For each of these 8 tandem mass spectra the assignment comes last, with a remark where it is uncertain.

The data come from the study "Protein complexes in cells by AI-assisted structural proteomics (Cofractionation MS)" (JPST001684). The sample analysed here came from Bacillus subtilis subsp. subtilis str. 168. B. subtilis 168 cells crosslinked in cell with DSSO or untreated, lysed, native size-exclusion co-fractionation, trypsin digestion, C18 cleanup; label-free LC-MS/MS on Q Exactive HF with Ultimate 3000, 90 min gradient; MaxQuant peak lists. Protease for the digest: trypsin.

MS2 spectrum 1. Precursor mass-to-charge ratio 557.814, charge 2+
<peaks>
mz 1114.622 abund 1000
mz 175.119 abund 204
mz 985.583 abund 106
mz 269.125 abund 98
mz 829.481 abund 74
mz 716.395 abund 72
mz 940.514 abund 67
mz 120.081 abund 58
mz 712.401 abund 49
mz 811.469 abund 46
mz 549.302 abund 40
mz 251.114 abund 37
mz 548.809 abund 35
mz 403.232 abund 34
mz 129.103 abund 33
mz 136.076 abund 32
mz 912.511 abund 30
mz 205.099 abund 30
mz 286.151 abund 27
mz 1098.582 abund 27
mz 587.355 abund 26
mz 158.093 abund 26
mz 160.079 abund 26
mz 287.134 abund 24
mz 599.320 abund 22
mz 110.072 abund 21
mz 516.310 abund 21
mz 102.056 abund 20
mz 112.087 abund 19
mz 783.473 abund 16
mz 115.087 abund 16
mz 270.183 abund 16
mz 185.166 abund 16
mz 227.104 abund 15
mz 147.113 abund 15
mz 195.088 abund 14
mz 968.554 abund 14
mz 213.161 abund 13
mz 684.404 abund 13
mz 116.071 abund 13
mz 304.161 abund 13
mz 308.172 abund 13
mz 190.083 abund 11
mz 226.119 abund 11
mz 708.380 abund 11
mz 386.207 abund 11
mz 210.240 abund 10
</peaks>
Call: unknown

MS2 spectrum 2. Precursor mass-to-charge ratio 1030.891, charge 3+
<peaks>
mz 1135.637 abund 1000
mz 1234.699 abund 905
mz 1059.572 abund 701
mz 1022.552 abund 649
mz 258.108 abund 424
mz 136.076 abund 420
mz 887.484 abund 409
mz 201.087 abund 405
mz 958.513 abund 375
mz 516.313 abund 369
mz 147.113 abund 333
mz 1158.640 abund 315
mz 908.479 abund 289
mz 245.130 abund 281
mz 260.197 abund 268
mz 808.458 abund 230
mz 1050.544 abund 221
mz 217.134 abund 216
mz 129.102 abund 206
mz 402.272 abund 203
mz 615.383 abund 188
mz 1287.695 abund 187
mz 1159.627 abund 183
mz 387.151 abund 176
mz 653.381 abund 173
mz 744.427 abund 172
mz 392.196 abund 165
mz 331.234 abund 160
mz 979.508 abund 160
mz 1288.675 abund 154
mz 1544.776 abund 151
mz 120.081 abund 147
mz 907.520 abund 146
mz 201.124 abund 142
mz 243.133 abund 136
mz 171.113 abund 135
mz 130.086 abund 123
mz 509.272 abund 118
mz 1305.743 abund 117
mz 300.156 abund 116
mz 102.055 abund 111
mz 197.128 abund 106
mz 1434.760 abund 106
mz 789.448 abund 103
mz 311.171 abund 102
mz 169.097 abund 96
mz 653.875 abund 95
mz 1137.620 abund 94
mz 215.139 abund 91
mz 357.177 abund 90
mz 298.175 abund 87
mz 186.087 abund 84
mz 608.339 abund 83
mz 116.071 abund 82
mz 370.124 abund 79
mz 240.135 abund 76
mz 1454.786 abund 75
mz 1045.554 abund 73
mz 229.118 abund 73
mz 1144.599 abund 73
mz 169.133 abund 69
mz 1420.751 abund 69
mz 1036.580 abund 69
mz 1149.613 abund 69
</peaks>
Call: VPTPNVSLVDLVAE(+14.02)LNQEVTAE(+14.02)EVNAALK
ID confidence: moderate
Close rivals: VPTPNVSLVDLVAELNQE(+14.02)VTAE(+14.02)EVNAALK - very weak
Protein's organism: Bacillus subtilis
Peaks accounted for for the leading candidate:
<peaks>
mz 1135.637 abund 1000 "b11"
mz 1234.699 abund 905 "b12"
mz 1059.572 abund 701 "y10"
mz 1022.552 abund 649 "b10"
mz 258.108 abund 424 "int QE"
mz 136.076 abund 420 "unknown"
mz 887.484 abund 409 "y8"
mz 201.087 abund 405 "unknown"
mz 958.513 abund 375 "y9"
mz 516.313 abund 369 "y5"
mz 147.113 abund 333 "y1"
mz 1158.640 abund 315 "y11"
mz 908.479 abund 289 "unknown"
mz 245.130 abund 281 "unknown"
mz 260.197 abund 268 "y2"
mz 808.458 abund 230 "b8"
mz 1050.544 abund 221 "unknown"
mz 217.134 abund 216 "unknown"
mz 129.102 abund 206 "y1-H2O"
mz 402.272 abund 203 "y4"
mz 615.383 abund 188 "y6"
mz 1287.695 abund 187 "unknown"
mz 1159.627 abund 183 "unknown"
mz 387.151 abund 176 "unknown"
mz 653.381 abund 173 "unknown"
mz 744.427 abund 172 "y7"
mz 392.196 abund 165 "unknown"
mz 331.234 abund 160 "y3"
mz 979.508 abund 160 "unknown"
mz 1288.675 abund 154 "unknown"
mz 1544.776 abund 151 "unknown"
mz 120.081 abund 147 "unknown"
mz 907.520 abund 146 "b9"
mz 201.124 abund 142 "int SL"
mz 243.133 abund 136 "unknown"
mz 171.113 abund 135 "int VA"
mz 130.086 abund 123 "y1-NH3"
mz 509.272 abund 118 "b5"
mz 1305.743 abund 117 "b13"
mz 300.156 abund 116 "unknown"
mz 102.055 abund 111 "imm. E"
mz 197.128 abund 106 "b2"
mz 1434.760 abund 106 "unknown"
mz 789.448 abund 103 "unknown"
mz 311.171 abund 102 "int PNV"
mz 169.097 abund 96 "unknown"
mz 653.875 abund 95 "unknown"
mz 1137.620 abund 94 "unknown"
mz 215.139 abund 91 "unknown"
mz 357.177 abund 90 "int QEV"
mz 298.175 abund 87 "b3"
mz 186.087 abund 84 "int NA"
mz 608.339 abund 83 "b6"
mz 116.071 abund 82 "unknown"
mz 370.124 abund 79 "unknown"
mz 240.135 abund 76 "unknown"
mz 1454.786 abund 75 "unknown"
mz 1045.554 abund 73 "unknown"
mz 229.118 abund 73 "int DL"
mz 1144.599 abund 73 "unknown"
mz 169.133 abund 69 "a2"
mz 1420.751 abund 69 "unknown"
mz 1036.580 abund 69 "unknown"
mz 1149.613 abund 69 "unknown"
</peaks>

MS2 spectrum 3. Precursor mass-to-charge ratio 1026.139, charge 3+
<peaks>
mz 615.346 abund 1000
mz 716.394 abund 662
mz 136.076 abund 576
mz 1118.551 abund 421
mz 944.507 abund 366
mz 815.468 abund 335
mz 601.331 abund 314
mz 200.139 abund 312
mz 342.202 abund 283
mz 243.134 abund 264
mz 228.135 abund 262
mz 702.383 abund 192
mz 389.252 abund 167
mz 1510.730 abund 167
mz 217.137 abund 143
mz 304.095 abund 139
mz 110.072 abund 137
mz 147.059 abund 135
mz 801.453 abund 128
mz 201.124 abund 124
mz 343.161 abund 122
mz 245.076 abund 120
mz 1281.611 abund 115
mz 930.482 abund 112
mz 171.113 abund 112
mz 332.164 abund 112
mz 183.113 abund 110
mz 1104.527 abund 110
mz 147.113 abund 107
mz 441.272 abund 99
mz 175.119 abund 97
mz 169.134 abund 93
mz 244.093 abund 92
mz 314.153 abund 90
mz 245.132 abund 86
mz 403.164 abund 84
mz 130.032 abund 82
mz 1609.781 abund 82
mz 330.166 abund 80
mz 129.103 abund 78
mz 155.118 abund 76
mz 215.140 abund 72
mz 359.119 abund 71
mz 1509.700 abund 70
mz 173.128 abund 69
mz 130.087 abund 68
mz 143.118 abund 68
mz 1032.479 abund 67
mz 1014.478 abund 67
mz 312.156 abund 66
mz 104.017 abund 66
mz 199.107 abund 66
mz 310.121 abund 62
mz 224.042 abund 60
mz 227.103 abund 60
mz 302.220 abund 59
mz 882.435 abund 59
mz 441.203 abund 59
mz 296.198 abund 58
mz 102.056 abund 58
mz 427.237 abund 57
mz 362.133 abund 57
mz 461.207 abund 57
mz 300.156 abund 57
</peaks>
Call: IMSLEESLEYLNEDEYC[+71.0371]EVTPESIR[+14.0157]
ID confidence: very weak
Close rivals: IMSLEESLEYLNEDEYC[+71.0371]EVTPE[+14.0157]SIR - very weak
Peaks accounted for for the leading candidate:
<peaks>
mz 615.346 abund 1000 "y5"
mz 716.394 abund 662 "y6"
mz 136.076 abund 576 "imm. Y"
mz 1118.551 abund 421 "y9"
mz 944.507 abund 366 "y8"
mz 815.468 abund 335 "y7"
mz 601.331 abund 314 "unknown"
mz 200.139 abund 312 "int LN-CO"
mz 342.202 abund 283 "unknown"
mz 243.134 abund 264 "int LE"
mz 228.135 abund 262 "int LN"
mz 702.383 abund 192 "unknown"
mz 389.252 abund 167 "y3"
mz 1510.730 abund 167 "unknown"
mz 217.137 abund 143 "a2"
mz 304.095 abund 139 "int C[+71.0371]E"
mz 110.072 abund 137 "unknown"
mz 147.059 abund 135 "unknown"
mz 801.453 abund 128 "unknown"
mz 201.124 abund 124 "int SL"
mz 343.161 abund 122 "unknown"
mz 245.076 abund 120 "int ED"
mz 1281.611 abund 115 "y10"
mz 930.482 abund 112 "unknown"
mz 171.113 abund 112 "int TP-CO"
mz 332.164 abund 112 "b3"
mz 183.113 abund 110 "int SL-H2O"
mz 1104.527 abund 110 "unknown"
mz 147.113 abund 107 "unknown"
mz 441.272 abund 99 "unknown"
mz 175.119 abund 97 "unknown"
mz 169.134 abund 93 "unknown"
mz 244.093 abund 92 "int NE"
mz 314.153 abund 90 "b3-H2O"
mz 245.132 abund 86 "b2"
mz 403.164 abund 84 "int C[+71.0371]EV"
mz 130.032 abund 82 "unknown"
mz 1609.781 abund 82 "unknown"
mz 330.166 abund 80 "int SLE"
mz 129.103 abund 78 "unknown"
mz 155.118 abund 76 "unknown"
mz 215.140 abund 72 "int LE-CO"
mz 359.119 abund 71 "int NED"
mz 1509.700 abund 70 "unknown"
mz 173.128 abund 69 "int SL-CO"
mz 130.087 abund 68 "unknown"
mz 143.118 abund 68 "unknown"
mz 1032.479 abund 67 "b9"
mz 1014.478 abund 67 "b9-H2O"
mz 312.156 abund 66 "int SLE-H2O"
mz 104.017 abund 66 "unknown"
mz 199.107 abund 66 "int TP"
mz 310.121 abund 62 "unknown"
mz 224.042 abund 60 "unknown"
mz 227.103 abund 60 "int PE"
mz 302.220 abund 59 "y2"
mz 882.435 abund 59 "unknown"
mz 441.203 abund 59 "unknown"
mz 296.198 abund 58 "unknown"
mz 102.056 abund 58 "imm. E"
mz 427.237 abund 57 "b4-H2O"
mz 362.133 abund 57 "unknown"
mz 461.207 abund 57 "int MSLE"
mz 300.156 abund 57 "unknown"
</peaks>

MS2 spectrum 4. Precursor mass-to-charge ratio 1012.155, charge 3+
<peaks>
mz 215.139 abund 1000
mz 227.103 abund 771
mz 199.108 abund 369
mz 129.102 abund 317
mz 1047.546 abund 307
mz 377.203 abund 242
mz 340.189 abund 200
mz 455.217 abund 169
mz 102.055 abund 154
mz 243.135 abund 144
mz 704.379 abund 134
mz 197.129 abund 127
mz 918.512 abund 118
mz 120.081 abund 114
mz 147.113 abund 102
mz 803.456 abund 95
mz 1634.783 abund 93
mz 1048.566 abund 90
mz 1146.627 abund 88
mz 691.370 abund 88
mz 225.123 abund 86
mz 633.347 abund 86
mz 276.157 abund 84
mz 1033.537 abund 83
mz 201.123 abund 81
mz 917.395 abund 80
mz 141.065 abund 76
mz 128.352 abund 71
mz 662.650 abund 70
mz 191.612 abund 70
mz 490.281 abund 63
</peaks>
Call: no reliable match

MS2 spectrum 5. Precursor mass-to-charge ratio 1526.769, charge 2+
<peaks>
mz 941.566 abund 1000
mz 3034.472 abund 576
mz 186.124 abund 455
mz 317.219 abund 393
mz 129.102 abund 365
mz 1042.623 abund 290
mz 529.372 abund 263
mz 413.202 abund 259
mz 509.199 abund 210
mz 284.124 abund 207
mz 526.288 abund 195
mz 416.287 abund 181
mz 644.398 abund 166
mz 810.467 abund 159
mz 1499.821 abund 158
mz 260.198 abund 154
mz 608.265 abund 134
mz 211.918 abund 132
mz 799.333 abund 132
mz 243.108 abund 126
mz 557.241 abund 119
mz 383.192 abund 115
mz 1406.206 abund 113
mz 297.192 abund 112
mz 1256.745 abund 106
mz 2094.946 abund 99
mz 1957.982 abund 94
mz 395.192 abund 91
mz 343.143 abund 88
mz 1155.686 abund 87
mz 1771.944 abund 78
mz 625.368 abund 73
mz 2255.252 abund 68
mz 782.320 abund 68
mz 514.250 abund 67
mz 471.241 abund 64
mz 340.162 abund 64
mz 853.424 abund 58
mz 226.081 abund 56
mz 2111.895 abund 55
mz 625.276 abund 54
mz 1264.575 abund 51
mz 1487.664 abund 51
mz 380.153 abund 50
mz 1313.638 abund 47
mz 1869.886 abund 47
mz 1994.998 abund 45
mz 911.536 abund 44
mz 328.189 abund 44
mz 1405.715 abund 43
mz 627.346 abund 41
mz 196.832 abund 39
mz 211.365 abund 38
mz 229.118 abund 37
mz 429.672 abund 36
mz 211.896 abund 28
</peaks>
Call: QNPGEVC[+71.0371]PAKWE[+14.0157]EGGETLTPSLDLVGKI
ID confidence: very weak
Close rivals: QNPGEVC[+71.0371]PAKWEE[+14.0157]GGETLTPSLDLVGKI - very weak
Peaks accounted for for the leading candidate:
<peaks>
mz 941.566 abund 1000 "y9"
mz 3034.472 abund 576 "unknown"
mz 186.124 abund 455 "int GK"
mz 317.219 abund 393 "y3"
mz 129.102 abund 365 "unknown"
mz 1042.623 abund 290 "y10"
mz 529.372 abund 263 "y5"
mz 413.202 abund 259 "int PSLD"
mz 509.199 abund 210 "b5-NH3"
mz 284.124 abund 207 "int PGE"
mz 526.288 abund 195 "int PSLDL"
mz 416.287 abund 181 "y4"
mz 644.398 abund 166 "y6"
mz 810.467 abund 159 "unknown"
mz 1499.821 abund 158 "y15"
mz 260.198 abund 154 "y2"
mz 608.265 abund 134 "b6-NH3"
mz 211.918 abund 132 "unknown"
mz 799.333 abund 132 "b7"
mz 243.108 abund 126 "b2"
mz 557.241 abund 119 "int PGEVC[+71.0371]"
mz 383.192 abund 115 "int PGEV"
mz 1406.206 abund 113 "y26²⁺ iso1"
mz 297.192 abund 112 "int PAK"
mz 1256.745 abund 106 "y12"
mz 2094.946 abund 99 "b19-NH3"
mz 1957.982 abund 94 "y18"
mz 395.192 abund 91 "unknown"
mz 343.143 abund 88 "int C[+71.0371]PA"
mz 1155.686 abund 87 "y11"
mz 1771.944 abund 78 "y17"
mz 625.368 abund 73 "unknown"
mz 2255.252 abund 68 "unknown"
mz 782.320 abund 68 "b7-NH3"
mz 514.250 abund 67 "unknown"
mz 471.241 abund 64 "int C[+71.0371]PAK"
mz 340.162 abund 64 "b3"
mz 853.424 abund 58 "unknown"
mz 226.081 abund 56 "b2-NH3"
mz 2111.895 abund 55 "unknown"
mz 625.276 abund 54 "unknown"
mz 1264.575 abund 51 "b11-NH3"
mz 1487.664 abund 51 "unknown"
mz 380.153 abund 50 "b4-NH3"
mz 1313.638 abund 47 "unknown"
mz 1869.886 abund 47 "unknown"
mz 1994.998 abund 45 "unknown"
mz 911.536 abund 44 "unknown"
mz 328.189 abund 44 "int DLV"
mz 1405.715 abund 43 "y26²⁺"
mz 627.346 abund 41 "unknown"
mz 196.832 abund 39 "unknown"
mz 211.365 abund 38 "unknown"
mz 229.118 abund 37 "int EV"
mz 429.672 abund 36 "unknown"
mz 211.896 abund 28 "unknown"
</peaks>

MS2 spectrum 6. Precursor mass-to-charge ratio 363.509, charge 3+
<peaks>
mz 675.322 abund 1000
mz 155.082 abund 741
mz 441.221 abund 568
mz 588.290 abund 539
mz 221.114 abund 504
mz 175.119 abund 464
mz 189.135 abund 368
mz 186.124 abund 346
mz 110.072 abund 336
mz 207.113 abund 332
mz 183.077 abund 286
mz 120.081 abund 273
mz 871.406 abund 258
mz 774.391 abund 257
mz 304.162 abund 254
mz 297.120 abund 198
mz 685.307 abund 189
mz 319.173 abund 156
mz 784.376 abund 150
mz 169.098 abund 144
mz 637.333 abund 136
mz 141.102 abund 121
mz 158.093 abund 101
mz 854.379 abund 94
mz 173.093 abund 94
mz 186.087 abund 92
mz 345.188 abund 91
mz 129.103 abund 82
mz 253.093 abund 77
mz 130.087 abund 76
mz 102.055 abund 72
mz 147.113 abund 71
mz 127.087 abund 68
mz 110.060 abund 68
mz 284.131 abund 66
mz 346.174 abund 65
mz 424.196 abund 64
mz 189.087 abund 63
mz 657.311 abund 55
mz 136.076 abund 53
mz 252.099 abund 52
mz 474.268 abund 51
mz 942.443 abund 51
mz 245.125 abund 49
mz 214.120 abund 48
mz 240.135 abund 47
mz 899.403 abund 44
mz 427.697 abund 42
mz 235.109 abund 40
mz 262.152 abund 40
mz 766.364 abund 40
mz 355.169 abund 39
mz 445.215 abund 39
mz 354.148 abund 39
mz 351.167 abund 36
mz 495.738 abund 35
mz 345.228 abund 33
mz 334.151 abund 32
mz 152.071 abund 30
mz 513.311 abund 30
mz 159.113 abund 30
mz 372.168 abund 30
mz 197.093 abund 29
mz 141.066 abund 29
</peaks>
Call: unknown

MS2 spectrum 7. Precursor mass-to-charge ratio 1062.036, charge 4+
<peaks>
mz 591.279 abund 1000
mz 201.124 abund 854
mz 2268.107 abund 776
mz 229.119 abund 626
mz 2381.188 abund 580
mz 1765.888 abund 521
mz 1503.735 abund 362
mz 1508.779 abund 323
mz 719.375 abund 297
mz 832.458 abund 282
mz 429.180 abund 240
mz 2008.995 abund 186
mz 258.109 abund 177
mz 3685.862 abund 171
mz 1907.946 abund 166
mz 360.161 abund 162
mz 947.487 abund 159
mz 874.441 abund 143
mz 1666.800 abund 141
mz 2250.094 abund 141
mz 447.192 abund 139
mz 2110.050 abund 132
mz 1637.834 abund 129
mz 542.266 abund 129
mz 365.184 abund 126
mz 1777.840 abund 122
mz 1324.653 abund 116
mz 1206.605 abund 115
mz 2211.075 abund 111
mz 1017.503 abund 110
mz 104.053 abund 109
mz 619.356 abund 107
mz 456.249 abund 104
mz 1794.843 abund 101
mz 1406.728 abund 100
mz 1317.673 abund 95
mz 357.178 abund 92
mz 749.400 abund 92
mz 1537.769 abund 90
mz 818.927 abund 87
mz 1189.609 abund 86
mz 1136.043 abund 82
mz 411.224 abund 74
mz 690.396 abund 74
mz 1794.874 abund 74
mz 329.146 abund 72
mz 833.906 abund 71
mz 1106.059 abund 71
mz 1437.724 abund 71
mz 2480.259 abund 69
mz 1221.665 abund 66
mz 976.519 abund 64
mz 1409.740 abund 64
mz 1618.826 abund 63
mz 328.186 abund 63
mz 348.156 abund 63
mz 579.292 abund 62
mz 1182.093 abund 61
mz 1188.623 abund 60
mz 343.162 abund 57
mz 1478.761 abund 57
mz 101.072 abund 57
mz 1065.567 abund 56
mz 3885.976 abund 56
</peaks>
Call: DIMSLTENLVAHIAQEVLGTTTIQYGEEQIDLKPEW(+31.99)K
ID confidence: strong
Protein's organism: Bacillus subtilis
Peaks accounted for:
<peaks>
mz 591.279 abund 1000 "y4"
mz 201.124 abund 854 "a2"
mz 2268.107 abund 776 "y19"
mz 229.119 abund 626 "b2"
mz 2381.188 abund 580 "y20"
mz 1765.888 abund 521 "b16"
mz 1503.735 abund 362 "y12"
mz 1508.779 abund 323 "b14"
mz 719.375 abund 297 "y5"
mz 832.458 abund 282 "y6"
mz 429.180 abund 240 "b4-H2O"
mz 2008.995 abund 186 "y16"
mz 258.109 abund 177 "int QE"
mz 3685.862 abund 171 "y32"
mz 1907.946 abund 166 "y15"
mz 360.161 abund 162 "b3"
mz 947.487 abund 159 "y7"
mz 874.441 abund 143 "b16-H2O²⁺"
mz 1666.800 abund 141 "y13"
mz 2250.094 abund 141 "y19-H2O"
mz 447.192 abund 139 "b4"
mz 2110.050 abund 132 "y17"
mz 1637.834 abund 129 "unknown"
mz 542.266 abund 129 "b5-H2O"
mz 365.184 abund 126 "y2"
mz 1777.840 abund 122 "y14-NH3"
mz 1324.653 abund 116 "b12"
mz 1206.605 abund 115 "unknown"
mz 2211.075 abund 111 "y18"
mz 1017.503 abund 110 "b9"
mz 104.053 abund 109 "imm. M"
mz 619.356 abund 107 "unknown"
mz 456.249 abund 104 "int ENLV"
mz 1794.843 abund 101 "y14"
mz 1406.728 abund 100 "unknown"
mz 1317.673 abund 95 "y10"
mz 357.178 abund 92 "int ENL"
mz 749.400 abund 92 "unknown"
mz 1537.769 abund 90 "unknown"
mz 818.927 abund 87 "b15²⁺"
mz 1189.609 abund 86 "unknown"
mz 1136.043 abund 82 "unknown"
mz 411.224 abund 74 "unknown"
mz 690.396 abund 74 "unknown"
mz 1794.874 abund 74 "unknown"
mz 329.146 abund 72 "int AQE"
mz 833.906 abund 71 "y13²⁺"
mz 1106.059 abund 71 "y18²⁺"
mz 1437.724 abund 71 "unknown"
mz 2480.259 abund 69 "y21"
mz 1221.665 abund 66 "unknown"
mz 976.519 abund 64 "unknown"
mz 1409.740 abund 64 "unknown"
mz 1618.826 abund 63 "b15-H2O"
mz 328.186 abund 63 "unknown"
mz 348.156 abund 63 "y2-NH3"
mz 579.292 abund 62 "unknown"
mz 1182.093 abund 61 "y20-H2O²⁺"
mz 1188.623 abund 60 "y9"
mz 343.162 abund 57 "unknown"
mz 1478.761 abund 57 "unknown"
mz 101.072 abund 57 "imm. Q"
mz 1065.567 abund 56 "unknown"
mz 3885.976 abund 56 "y34"
</peaks>

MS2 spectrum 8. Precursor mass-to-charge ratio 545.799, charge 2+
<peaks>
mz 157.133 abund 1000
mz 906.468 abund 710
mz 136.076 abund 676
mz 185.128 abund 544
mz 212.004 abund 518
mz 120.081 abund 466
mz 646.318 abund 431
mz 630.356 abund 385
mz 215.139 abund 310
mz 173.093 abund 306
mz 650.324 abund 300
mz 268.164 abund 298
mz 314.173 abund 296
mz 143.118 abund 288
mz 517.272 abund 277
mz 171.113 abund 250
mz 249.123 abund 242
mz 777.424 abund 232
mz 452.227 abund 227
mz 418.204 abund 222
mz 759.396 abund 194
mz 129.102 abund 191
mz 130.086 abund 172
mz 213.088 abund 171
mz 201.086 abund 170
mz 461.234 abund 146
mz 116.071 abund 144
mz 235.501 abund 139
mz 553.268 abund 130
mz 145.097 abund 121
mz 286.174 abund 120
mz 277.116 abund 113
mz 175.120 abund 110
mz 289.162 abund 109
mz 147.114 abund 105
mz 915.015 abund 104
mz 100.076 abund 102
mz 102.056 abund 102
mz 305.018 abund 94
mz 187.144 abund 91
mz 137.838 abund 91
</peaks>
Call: none found